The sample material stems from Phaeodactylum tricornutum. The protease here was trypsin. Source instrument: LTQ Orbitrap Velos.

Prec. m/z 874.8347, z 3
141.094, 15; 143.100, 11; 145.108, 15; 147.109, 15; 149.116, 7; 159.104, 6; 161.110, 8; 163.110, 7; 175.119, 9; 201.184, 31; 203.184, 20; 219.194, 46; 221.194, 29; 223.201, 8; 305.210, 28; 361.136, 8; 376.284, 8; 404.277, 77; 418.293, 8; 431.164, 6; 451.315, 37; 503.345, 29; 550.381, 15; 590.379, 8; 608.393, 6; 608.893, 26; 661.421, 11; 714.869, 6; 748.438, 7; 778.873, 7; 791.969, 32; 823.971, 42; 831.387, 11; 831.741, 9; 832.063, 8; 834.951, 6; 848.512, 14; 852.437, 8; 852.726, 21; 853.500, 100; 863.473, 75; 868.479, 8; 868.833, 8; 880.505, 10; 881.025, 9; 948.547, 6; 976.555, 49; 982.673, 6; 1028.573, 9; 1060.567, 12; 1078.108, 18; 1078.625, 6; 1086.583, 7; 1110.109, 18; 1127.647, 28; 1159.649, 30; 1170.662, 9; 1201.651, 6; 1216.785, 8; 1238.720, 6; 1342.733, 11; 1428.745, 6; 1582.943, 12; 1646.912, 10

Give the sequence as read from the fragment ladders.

The precursor is at m/z 874.8347, its charge is 3+, and its neutral mass is 2621.482 Da.

y ladder, read from the C-terminal end, beginning with water plus a proton (19.018):
y1 451.315: +432.297 = K(+304.21)
y2 550.381: +99.066 = V
y3 982.673: +432.292 = K(+304.21)
y5 1216.785: +234.112 = a gap that may be A + Y, or F + S, or H + P (this step gives no order)
Last y ion to MH+: 1405.70 = a gap, not read here

Take a proton (1.007) as the start and read the b series from the N-terminus:
b1 404.277: +403.270 = V with the terminal +304.21
b2 503.345: +99.068 = V
b3 590.379: +87.034 = S
b4 661.421: +71.042 = A
b5 748.438: +87.017 = S
b6 863.473: +115.035 = D
b7 976.555: +113.082 = L/I

From b 976.555, y 1216.785 and the neutral mass: 430.16 = a gap, not read here

Putting the steps together: [iTRAQ8plex]-VVSASDL[gap 430.16][gap 234.112]K[iTRAQ8plex]VK[iTRAQ8plex]. This is not a full sequence. L stands for leucine or isoleucine, which have the same mass.

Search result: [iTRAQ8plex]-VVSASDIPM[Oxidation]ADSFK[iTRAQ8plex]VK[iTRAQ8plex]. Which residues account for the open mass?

430.16 Da is PM[Oxidation]AD, whose residues add up to 430.152.
234.112 Da is SF, whose residues add up to 234.100.
The peptide's calculated mass is 2621.487 Da.

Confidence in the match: confident, 99%
Annotated peaks: 305.210 = tag ion, 376.284 = a1, 404.277 = b1, 451.315 = y1, 503.345 = b2, 550.381 = y2, 590.379 = b3, 608.893 = y5^2, 661.421 = b4, 748.438 = b5, 791.969 = y9-64^2, 823.971 = y9^2, 848.512 = y10-64^2, 853.500 = precursor-64^3, 863.473 = b6, 868.833 = precursor-18^3, 880.505 = y10^2, 976.555 = b7, 982.673 = y3, 1028.573 = y14-64^2, 1060.567 = y14^2, 1078.108 = y15-64^2, 1086.583 = b15^2, 1110.109 = y15^2, 1216.785 = y5, 1646.912 = y9